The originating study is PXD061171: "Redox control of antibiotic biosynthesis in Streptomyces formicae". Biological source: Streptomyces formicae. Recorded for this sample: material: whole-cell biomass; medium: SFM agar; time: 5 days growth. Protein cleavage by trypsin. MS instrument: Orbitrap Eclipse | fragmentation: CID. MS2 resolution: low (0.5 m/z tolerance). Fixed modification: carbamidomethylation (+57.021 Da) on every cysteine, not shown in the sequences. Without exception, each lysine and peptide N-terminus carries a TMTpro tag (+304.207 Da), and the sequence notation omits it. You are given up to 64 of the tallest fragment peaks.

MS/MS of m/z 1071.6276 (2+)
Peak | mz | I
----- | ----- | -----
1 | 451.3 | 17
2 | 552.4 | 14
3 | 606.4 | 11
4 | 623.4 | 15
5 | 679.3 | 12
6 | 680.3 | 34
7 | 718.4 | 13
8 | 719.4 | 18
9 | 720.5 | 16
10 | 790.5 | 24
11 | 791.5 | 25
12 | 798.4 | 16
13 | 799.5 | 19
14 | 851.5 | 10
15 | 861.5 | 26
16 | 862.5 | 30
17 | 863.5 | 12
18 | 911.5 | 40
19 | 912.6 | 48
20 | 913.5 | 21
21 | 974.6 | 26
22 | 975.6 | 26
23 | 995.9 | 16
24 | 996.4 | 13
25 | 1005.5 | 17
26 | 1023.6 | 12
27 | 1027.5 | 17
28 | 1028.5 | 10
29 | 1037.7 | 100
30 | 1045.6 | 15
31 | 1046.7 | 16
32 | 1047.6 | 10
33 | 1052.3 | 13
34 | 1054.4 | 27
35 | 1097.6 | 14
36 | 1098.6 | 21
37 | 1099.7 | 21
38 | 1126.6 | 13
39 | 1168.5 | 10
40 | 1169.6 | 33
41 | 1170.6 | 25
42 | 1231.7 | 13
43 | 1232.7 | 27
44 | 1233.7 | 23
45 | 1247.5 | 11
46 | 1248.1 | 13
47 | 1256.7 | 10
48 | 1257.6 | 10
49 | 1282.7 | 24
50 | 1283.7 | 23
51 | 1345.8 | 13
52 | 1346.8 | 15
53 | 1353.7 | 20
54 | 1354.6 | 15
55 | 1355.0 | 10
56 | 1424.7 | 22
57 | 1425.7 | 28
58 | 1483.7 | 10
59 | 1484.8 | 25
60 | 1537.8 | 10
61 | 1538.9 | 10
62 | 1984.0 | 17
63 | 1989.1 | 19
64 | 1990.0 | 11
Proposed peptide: STLLAALAADLPAAEGVVR - 0.90
Calculated mass: 2141.2381 Da
Bonds covered: 8 of 18
Protein's organism: Streptomyces formicae
Measured neutral mass: 2141.241 Da
Interpreted peaks: b3+ (606.4); b4+ (719.4); b5+ (790.5); y8+ (798.4); b6+ (861.5); y9+ (911.5); b7+ (974.6); b8-H2O+ (1027.5); b8-H2O+ isotope (1028.5); b8+ (1045.6); y11+ (1097.6); b9-H2O+ (1098.6); y12+ (1168.5); b10+ (1231.7)